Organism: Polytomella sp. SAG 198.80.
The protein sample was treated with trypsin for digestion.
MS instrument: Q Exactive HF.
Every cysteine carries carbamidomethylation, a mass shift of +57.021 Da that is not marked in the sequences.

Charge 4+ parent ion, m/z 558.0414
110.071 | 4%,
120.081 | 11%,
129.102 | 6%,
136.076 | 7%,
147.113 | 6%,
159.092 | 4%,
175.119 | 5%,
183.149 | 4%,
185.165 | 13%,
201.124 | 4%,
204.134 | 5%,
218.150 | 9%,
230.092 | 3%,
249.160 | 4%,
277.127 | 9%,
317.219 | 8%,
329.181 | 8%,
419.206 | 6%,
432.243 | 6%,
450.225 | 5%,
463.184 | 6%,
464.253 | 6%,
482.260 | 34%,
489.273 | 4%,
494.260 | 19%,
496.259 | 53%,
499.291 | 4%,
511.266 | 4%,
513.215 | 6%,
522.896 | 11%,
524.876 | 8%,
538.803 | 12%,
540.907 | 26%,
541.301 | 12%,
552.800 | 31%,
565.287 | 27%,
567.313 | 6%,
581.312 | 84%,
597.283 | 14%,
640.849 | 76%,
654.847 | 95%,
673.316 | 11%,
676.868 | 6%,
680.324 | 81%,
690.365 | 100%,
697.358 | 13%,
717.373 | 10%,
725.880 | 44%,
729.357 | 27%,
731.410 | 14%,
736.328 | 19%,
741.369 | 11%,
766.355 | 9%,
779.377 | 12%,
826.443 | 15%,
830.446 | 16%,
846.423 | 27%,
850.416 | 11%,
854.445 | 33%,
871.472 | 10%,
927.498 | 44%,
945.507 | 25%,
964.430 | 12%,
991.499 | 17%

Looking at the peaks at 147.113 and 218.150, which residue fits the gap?
Peak-to-peak difference 71.037; matches alanine (A), residue mass 71.037.

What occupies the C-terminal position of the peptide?
Lysine, symbol K.

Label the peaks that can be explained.
690.365 → b12^2
654.847 → b11^2
581.312 → b10^2
680.324 → y6
496.259 → b8^2
725.880 → b13^2
854.445 → b7
552.800 → b9^2
565.287 → y5
494.260 → y4
991.499 → b8
120.081 → imm. F
850.416 → y8
741.369 → b6
717.373 → b13-17^2
218.150 → y2
329.181 → y3-18
129.102 → y1-18
147.113 → y1
463.184 → DAFE internal
419.206 → b3
110.071 → imm. H
201.124 → y2-17

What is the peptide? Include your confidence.
FDRPPQLHLGFAAVDAFEAK [99%]

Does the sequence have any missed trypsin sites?
No site was missed.

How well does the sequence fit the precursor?
The calculated m/z comes out at 558.0417, for an error of -0.6 ppm.

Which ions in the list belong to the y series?
y1, y2, y4, y5, y6 and y8.